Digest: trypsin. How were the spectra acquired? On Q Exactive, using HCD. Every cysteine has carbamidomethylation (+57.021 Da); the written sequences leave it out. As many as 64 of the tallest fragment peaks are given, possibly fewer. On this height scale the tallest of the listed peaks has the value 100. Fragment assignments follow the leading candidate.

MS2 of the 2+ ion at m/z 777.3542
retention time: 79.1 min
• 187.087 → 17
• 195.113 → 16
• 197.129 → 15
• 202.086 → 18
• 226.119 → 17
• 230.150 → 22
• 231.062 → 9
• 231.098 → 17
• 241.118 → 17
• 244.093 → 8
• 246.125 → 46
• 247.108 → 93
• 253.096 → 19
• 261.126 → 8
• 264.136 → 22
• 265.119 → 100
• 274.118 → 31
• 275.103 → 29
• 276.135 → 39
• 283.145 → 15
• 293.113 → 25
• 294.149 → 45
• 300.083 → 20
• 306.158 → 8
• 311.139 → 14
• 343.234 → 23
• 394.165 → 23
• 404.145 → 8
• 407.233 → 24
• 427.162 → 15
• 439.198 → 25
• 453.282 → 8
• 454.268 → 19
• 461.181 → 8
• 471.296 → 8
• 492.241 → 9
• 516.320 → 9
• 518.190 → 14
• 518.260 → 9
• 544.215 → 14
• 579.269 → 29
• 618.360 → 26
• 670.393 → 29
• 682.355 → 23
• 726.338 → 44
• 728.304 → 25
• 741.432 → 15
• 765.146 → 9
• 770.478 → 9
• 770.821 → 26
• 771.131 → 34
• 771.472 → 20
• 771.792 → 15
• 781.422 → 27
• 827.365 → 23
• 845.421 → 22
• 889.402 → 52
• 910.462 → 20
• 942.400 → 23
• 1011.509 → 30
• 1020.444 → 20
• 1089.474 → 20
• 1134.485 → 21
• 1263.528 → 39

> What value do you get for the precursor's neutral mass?
1552.694 Da, the result of (m/z minus 1.00728) times 2.

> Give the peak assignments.
230.150 (y2-CH4SO), 265.119 (a2), 275.103 (b2-H2O), 293.113 (b2), 294.149 (y2), 343.234 (y3-CH4SO), 407.233 (y3), 461.181 (b3-H2O), 471.296 (y4-CH4SO), 518.260 (y4-NH3), 618.360 (y5-CH4SO), 682.355 (y5), 781.422 (y6-CH4SO), 845.421 (y6), 910.462 (y7-CH4SO), 1011.509 (y8-CH4SO)

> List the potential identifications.
1. EYWTEYFQIM(+15.99)K: 0.99
Likely co-fragmented peptide: QYENMYFSWMR, 2+, precursor 777.83. Ions: 306.158 (y2), 492.241 (y3), 579.269 (y4), 726.338 (y5), 889.402 (y6), 1020.444 (y7), 1134.485 (y8), 1263.528 (y9)